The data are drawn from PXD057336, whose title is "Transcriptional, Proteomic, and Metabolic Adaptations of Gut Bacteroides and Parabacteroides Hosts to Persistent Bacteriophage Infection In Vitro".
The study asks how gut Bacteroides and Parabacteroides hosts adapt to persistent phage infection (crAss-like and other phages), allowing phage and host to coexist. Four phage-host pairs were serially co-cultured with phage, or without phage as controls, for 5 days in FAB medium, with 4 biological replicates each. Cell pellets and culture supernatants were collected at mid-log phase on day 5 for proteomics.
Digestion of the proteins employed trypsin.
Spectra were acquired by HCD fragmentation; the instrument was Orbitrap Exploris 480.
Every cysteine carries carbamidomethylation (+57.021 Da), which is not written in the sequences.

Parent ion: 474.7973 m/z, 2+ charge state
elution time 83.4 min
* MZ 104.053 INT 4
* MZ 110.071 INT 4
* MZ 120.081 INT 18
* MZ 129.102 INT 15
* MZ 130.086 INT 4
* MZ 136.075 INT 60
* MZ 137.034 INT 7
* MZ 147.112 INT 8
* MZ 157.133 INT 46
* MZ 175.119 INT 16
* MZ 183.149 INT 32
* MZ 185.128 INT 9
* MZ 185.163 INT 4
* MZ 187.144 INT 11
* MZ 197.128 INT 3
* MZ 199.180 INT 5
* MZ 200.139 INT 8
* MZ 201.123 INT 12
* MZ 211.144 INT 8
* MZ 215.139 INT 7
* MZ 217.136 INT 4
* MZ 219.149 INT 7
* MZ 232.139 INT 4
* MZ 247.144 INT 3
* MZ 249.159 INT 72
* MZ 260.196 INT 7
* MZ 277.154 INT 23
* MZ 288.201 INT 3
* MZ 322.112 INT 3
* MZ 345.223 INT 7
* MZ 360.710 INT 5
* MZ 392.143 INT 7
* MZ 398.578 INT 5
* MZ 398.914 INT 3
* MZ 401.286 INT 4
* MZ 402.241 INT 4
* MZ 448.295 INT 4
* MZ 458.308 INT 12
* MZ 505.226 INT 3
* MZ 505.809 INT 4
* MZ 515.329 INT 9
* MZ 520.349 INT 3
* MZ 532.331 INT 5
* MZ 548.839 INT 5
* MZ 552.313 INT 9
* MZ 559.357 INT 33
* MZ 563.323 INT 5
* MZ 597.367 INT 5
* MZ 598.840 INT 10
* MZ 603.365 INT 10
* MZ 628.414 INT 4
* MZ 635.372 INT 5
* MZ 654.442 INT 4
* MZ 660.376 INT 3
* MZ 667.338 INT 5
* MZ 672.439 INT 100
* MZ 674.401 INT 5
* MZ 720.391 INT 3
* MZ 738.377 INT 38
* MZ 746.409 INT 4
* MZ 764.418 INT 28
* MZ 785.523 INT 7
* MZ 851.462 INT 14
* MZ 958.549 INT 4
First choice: YLLTGIIR, high, 90%
Mods: none | Chemical formula: C45H77N11O11 | Calculated mass: 947.5804 Da | Precursor mass error: -0.4 ppm | Backbone bonds with an ion: 7 of 7 | Precursor neutral mass: 947.580 Da
Assigned peaks:
* MZ 104.053 INT 4 = unassigned
* MZ 110.071 INT 4 = unassigned
* MZ 120.081 INT 18 = unassigned
* MZ 129.102 INT 15 = unassigned
* MZ 130.086 INT 4 = unassigned
* MZ 136.075 INT 60 = imm. Y
* MZ 137.034 INT 7 = unassigned
* MZ 147.112 INT 8 = unassigned
* MZ 157.133 INT 46 = unassigned
* MZ 175.119 INT 16 = y1
* MZ 183.149 INT 32 = unassigned
* MZ 185.128 INT 9 = unassigned
* MZ 185.163 INT 4 = unassigned
* MZ 187.144 INT 11 = internal LT-CO
* MZ 197.128 INT 3 = internal LT-H2O
* MZ 199.180 INT 5 = unassigned
* MZ 200.139 INT 8 = unassigned
* MZ 201.123 INT 12 = unassigned
* MZ 211.144 INT 8 = unassigned
* MZ 215.139 INT 7 = internal LT
* MZ 217.136 INT 4 = unassigned
* MZ 219.149 INT 7 = unassigned
* MZ 232.139 INT 4 = unassigned
* MZ 247.144 INT 3 = unassigned
* MZ 249.159 INT 72 = a2
* MZ 260.196 INT 7 = unassigned
* MZ 277.154 INT 23 = b2
* MZ 288.201 INT 3 = y2
* MZ 322.112 INT 3 = unassigned
* MZ 345.223 INT 7 = unassigned
* MZ 360.710 INT 5 = unassigned
* MZ 392.143 INT 7 = unassigned
* MZ 398.578 INT 5 = unassigned
* MZ 398.914 INT 3 = unassigned
* MZ 401.286 INT 4 = y3
* MZ 402.241 INT 4 = unassigned
* MZ 448.295 INT 4 = unassigned
* MZ 458.308 INT 12 = y4
* MZ 505.226 INT 3 = unassigned
* MZ 505.809 INT 4 = unassigned
* MZ 515.329 INT 9 = unassigned
* MZ 520.349 INT 3 = unassigned
* MZ 532.331 INT 5 = unassigned
* MZ 548.839 INT 5 = unassigned
* MZ 552.313 INT 9 = unassigned
* MZ 559.357 INT 33 = y5
* MZ 563.323 INT 5 = unassigned
* MZ 597.367 INT 5 = unassigned
* MZ 598.840 INT 10 = unassigned
* MZ 603.365 INT 10 = unassigned
* MZ 628.414 INT 4 = unassigned
* MZ 635.372 INT 5 = unassigned
* MZ 654.442 INT 4 = unassigned
* MZ 660.376 INT 3 = unassigned
* MZ 667.338 INT 5 = unassigned
* MZ 672.439 INT 100 = y6
* MZ 674.401 INT 5 = unassigned
* MZ 720.391 INT 3 = unassigned
* MZ 738.377 INT 38 = unassigned
* MZ 746.409 INT 4 = unassigned
* MZ 764.418 INT 28 = unassigned
* MZ 785.523 INT 7 = y7
* MZ 851.462 INT 14 = unassigned
* MZ 958.549 INT 4 = unassigned